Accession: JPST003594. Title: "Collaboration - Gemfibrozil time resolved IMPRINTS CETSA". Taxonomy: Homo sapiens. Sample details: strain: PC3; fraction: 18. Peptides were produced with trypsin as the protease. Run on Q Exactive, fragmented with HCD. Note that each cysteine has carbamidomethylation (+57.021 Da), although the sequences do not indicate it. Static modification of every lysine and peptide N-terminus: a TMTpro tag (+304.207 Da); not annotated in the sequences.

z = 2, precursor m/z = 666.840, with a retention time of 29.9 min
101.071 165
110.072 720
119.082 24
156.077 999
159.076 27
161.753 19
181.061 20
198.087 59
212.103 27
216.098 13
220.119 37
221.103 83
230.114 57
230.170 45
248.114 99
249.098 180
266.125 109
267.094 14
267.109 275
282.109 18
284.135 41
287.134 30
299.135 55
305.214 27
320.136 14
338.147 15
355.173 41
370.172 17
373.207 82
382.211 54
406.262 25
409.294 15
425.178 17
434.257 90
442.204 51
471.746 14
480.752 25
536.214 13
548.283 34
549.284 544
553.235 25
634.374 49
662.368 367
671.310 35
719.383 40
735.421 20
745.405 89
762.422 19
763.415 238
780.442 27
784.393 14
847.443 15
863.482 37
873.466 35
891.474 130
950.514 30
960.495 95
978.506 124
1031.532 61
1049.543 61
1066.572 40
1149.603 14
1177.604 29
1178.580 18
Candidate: EDITQSAQH 99%
Monoisotopic mass: 1331.6642 Da
Intensity explained: 82%
Bonds covered: 8 of 8
Protein: Interleukin enhancer-binding factor 3 (ILF3, Q12906)
Location: 312-320
Order taken from the database: none
Matched peaks:
101.071 165 imm Q
110.072 720 imm H
119.082 24 none
156.077 999 y1
159.076 27 int SA
161.753 19 none
181.061 20 none
198.087 59 int QS-H2O
212.103 27 int TQ-H2O
216.098 13 int QS
220.119 37 none
221.103 83 none
230.114 57 int TQ
230.170 45 none
248.114 99 none
249.098 180 none
266.125 109 y2-H2O
267.094 14 none
267.109 275 y2-NH3
282.109 18 none
284.135 41 y2
287.134 30 int QSA
299.135 55 none
305.214 27 intact tag
320.136 14 none
338.147 15 y3-NH3
355.173 41 y3
370.172 17 none
373.207 82 none
382.211 54 none
406.262 25 a1
409.294 15 none
425.178 17 y4-NH3
434.257 90 b1
442.204 51 y4
471.746 14 none
480.752 25 none
536.214 13 none
548.283 34 none
549.284 544 b2
553.235 25 y5-NH3
634.374 49 a3
662.368 367 b3
671.310 35 y6
719.383 40 none
735.421 20 a4
745.405 89 b4-H2O
762.422 19 none
763.415 238 b4
780.442 27 none
784.393 14 y7
847.443 15 none
863.482 37 a5
873.466 35 b5-H2O
891.474 130 b5
950.514 30 a6
960.495 95 b6-H2O
978.506 124 b6
1031.532 61 b7-H2O
1049.543 61 b7
1066.572 40 none
1149.603 14 a8
1177.604 29 b8
1178.580 18 none